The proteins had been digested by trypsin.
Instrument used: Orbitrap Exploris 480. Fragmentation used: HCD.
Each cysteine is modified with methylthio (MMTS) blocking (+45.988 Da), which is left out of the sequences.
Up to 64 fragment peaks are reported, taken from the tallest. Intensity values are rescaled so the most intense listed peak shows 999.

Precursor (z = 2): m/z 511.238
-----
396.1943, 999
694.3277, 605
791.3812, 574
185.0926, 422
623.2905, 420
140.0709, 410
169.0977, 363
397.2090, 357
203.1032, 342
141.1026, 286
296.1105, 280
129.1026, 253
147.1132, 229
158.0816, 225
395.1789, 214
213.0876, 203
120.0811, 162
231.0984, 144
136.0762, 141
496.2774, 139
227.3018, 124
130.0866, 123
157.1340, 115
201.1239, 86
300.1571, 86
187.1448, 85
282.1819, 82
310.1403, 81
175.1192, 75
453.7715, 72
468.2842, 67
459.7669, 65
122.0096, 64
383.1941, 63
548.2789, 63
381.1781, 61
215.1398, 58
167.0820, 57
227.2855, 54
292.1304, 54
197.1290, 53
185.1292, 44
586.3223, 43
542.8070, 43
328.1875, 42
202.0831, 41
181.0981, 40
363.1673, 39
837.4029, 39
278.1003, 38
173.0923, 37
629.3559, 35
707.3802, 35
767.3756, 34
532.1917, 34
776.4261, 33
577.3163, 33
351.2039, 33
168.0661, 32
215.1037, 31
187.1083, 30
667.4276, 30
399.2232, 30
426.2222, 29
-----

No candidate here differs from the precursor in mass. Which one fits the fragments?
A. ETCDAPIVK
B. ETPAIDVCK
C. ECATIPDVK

Option B, ETPAIDVCK.

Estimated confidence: confident, 99%
Peaks accounted for: {"y1-H2O": 129.1026, "y1-NH3": 130.0866, "int. PA-CO": 141.1026, "y1": 147.1132, "int. AI-CO": 157.1340, "int. PA": 169.0977, "int. AI": 185.1292, "int. DV-CO": 187.1083, "a2": 203.1032, "b2-H2O": 213.0876, "int. DV": 215.1037, "b2": 231.0984, "y2-H2O": 278.1003, "int. PAI": 282.1819, "y2": 296.1105, "a3": 300.1571, "b3-H2O": 310.1403, "int. IDV": 328.1875, "b4-H2O": 381.1781, "y3": 395.1789, "y7 2+": 396.1943, "int. PAID": 397.2090, "int. AIDV": 399.2232, "int. PAIDV": 496.2774, "y5": 623.2905, "y6": 694.3277, "y7": 791.3812}